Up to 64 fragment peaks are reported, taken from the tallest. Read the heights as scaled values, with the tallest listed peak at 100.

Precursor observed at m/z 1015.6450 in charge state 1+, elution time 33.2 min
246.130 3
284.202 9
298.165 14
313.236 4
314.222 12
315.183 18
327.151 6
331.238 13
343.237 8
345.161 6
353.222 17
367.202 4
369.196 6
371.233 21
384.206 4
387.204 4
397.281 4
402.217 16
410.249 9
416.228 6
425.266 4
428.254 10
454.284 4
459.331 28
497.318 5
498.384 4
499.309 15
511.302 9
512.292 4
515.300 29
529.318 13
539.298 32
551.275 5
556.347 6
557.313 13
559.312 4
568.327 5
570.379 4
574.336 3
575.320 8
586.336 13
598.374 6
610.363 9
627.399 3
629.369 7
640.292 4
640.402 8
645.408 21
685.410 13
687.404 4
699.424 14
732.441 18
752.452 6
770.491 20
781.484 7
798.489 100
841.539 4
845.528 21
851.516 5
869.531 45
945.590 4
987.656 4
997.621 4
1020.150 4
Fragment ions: 331.238 (y3), 459.331 (y4), 645.408 (y5), 732.441 (y6), 845.528 (y7), 284.202 (b3), 371.233 (b4), 557.313 (b5), 685.410 (b6), 798.489 (b7), 869.531 (b8), 353.222 (b4-H2O), 539.298 (b5-H2O), 781.484 (b7-NH3), 851.516 (b8-H2O), 343.237 (a4), 529.318 (a5), 770.491 (a7), 841.539 (a8), 997.621 (precursor-H2O), 315.183 (internal-WK), 369.196 (internal-LSW-H2O), 384.206 (internal-SWK-H2O), 387.204 (internal-LSW), 402.217 (internal-SWK), 499.309 (internal-WKLA), 515.300 (internal-LSWK)
Interpretation: AVLSWKLAK (confidence 0.99)
PTMs: none; Mass error: +14.9 ppm; Share of listed intensity explained: 69%; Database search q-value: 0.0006; Protein: Small integral membrane protein 15 (SMIM15, Q7Z3B0); Protein positions: 38-46; Species: Homo sapiens

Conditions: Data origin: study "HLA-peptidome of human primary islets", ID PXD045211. Sample from Homo sapiens. Recorded for this sample: material: pancreatic islets; clinical group: non-diabetic donor; treatment: none (untreated); extract: HLA class I-bound peptides (W6/32 immunoprecipitation). A protease was not used on the sample before the peptides were measured. Spectra were acquired on timsTOF SCP.